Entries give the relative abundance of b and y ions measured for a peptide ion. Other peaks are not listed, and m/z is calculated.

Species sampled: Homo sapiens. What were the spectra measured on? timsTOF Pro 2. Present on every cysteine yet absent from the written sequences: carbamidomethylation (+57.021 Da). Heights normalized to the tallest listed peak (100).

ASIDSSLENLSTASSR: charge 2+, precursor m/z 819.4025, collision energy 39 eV
349.183 | 100 y(3)
387.187 | 88 b(4)
420.220 | 93 y(4)
521.268 | 65 y(5)
561.251 | 14 b(6)
608.300 | 75 y(6)
674.336 | 56 b(7)
721.384 | 48 y(7)
803.378 | 78 b(8)
835.427 | 56 y(8)
917.421 | 49 b(9)
964.469 | 32 y(9)
1030.505 | 37 b(10)
1077.553 | 43 y(10)
1117.537 | 44 b(11)
1164.585 | 33 y(11)

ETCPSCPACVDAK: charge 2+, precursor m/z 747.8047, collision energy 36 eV
592.276 | 69 y(5)
760.366 | 51 y(7)
920.396 | 100 y(8)
1007.428 | 59 y(9)
1104.481 | 76 y(10)

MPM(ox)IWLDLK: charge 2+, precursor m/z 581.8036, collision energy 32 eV
488.308 | 61 y(4)
674.387 | 100 y(5)
675.299 | 58 b(5)
787.471 | 41 y(6)
788.383 | 58 b(6)
934.507 | 78 y(7)

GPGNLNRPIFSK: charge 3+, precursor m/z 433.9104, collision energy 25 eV
381.213 | 37 y(3)
431.251 | 52 y(7)(2+)
544.814 | 44 y(9)(2+)
573.325 | 100 y(10)(2+)
621.851 | 43 y(11)(2+)
861.494 | 25 y(7)

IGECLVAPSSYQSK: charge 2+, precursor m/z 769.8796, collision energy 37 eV
300.155 | 66 b(3)
362.203 | 68 y(3)
460.186 | 98 b(4)
573.270 | 99 b(5)
672.339 | 47 b(6)
699.331 | 90 y(6)
743.376 | 16 b(7)
796.384 | 97 y(7)
867.421 | 100 y(8)
927.460 | 60 b(9)
966.489 | 68 y(9)
1079.573 | 64 y(10)
1239.604 | 54 y(11)
1425.668 | 79 y(13)

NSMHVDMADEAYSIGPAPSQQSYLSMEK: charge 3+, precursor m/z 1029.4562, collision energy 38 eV
276.155 | 13 y(2)
407.196 | 23 y(3)
429.207 | 9 y(7)(2+)
443.681 | 4 b(8)(2+)
470.182 | 6 b(4)
494.228 | 43 y(4)
501.194 | 8 b(9)(2+)
557.266 | 16 y(9)(2+)
565.716 | 14 b(10)(2+)
569.250 | 18 b(5)
601.234 | 29 b(11)(2+)
607.312 | 25 y(5)
649.308 | 58 y(11)(2+)
682.766 | 17 b(12)(2+)
684.277 | 19 b(6)
684.827 | 10 y(12)(2+)
726.282 | 41 b(13)(2+)
733.353 | 94 y(13)(2+)
761.864 | 100 y(14)(2+)
770.375 | 12 y(6)
782.824 | 16 b(14)(2+)
811.335 | 69 b(15)(2+)
815.317 | 21 b(7)
818.406 | 10 y(15)(2+)
857.407 | 18 y(7)
859.861 | 13 b(16)(2+)
861.922 | 21 y(16)(2+)
886.355 | 28 b(8)
895.380 | 41 b(17)(2+)
943.454 | 18 y(17)(2+)
943.906 | 9 b(18)(2+)
978.972 | 4 y(18)(2+)
985.466 | 9 y(8)
987.422 | 5 b(19)(2+)
1001.382 | 11 b(9)
1043.494 | 9 y(19)(2+)
1051.451 | 4 b(20)(2+)
1101.007 | 3 y(20)(2+)
1113.525 | 10 y(9)
1115.481 | 7 b(21)(2+)
1130.424 | 10 b(10)
1136.526 | 5 y(21)(2+)
1158.997 | 7 b(22)(2+)
1200.557 | 2 y(10)
1201.461 | 20 b(11)
1240.528 | 4 b(23)(2+)
1259.559 | 2 y(23)(2+)
1297.070 | 6 b(24)(2+)
1297.609 | 37 y(11)
1340.586 | 7 b(25)(2+)
1364.525 | 10 b(12)
1368.646 | 4 y(12)
1377.623 | 5 y(25)(2+)
1406.107 | 11 b(26)(2+)
1451.557 | 5 b(13)
1465.699 | 28 y(13)
1470.628 | 9 b(27)(2+)
1522.721 | 22 y(14)
1564.641 | 6 b(14)
1621.662 | 10 b(15)
1635.805 | 3 y(15)

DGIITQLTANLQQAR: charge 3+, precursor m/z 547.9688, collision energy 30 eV
374.215 | 100 y(3)
502.273 | 44 y(4)
729.400 | 70 y(6)
901.485 | 80 y(8)
1014.569 | 50 y(9)

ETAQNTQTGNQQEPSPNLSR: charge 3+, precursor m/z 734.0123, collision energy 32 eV
385.711 | 97 y(7)(2+)
430.193 | 63 b(4)
450.233 | 82 y(8)(2+)
544.236 | 72 b(5)
578.291 | 18 y(10)(2+)
586.331 | 59 y(5)
673.363 | 51 y(6)
714.347 | 58 y(13)(2+)
770.416 | 100 y(7)
773.342 | 74 b(7)
874.390 | 24 b(8)
885.922 | 54 y(16)(2+)
899.458 | 32 y(8)
1027.517 | 43 y(9)
1173.513 | 23 b(11)